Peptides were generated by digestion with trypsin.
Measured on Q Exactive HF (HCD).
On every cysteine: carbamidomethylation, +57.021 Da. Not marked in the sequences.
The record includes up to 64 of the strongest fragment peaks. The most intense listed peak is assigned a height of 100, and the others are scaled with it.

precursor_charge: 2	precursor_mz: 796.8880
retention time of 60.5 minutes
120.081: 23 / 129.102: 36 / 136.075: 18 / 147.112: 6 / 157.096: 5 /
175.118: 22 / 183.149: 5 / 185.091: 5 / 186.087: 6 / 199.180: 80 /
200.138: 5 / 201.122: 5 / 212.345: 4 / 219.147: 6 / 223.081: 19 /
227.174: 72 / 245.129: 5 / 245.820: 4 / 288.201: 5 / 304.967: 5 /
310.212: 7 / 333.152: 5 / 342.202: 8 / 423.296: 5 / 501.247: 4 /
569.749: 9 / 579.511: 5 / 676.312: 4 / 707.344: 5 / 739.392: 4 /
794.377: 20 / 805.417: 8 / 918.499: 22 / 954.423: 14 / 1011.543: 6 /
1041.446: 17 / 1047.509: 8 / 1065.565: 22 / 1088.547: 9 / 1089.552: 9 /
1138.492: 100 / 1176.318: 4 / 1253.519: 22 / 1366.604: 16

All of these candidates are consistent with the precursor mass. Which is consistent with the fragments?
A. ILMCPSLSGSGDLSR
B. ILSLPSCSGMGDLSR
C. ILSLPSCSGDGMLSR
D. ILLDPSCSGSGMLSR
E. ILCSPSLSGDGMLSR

It is D, ILLDPSCSGSGMLSR. Series b and y, matched ions: 3 for A, 3 for B, 3 for C, 9 for D and 3 for E.

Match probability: 99%
Peaks accounted for:
  157.096 PS-CO internal
  175.118 y1
  185.091 PS internal
  199.180 a2
  201.122 LS internal
  227.174 b2
  245.129 ML internal
  342.202 LLD internal
  569.749 y11++
  707.344 y7
  794.377 y8
  1041.446 y10
  1138.492 y11
  1253.519 y12
  1366.604 y13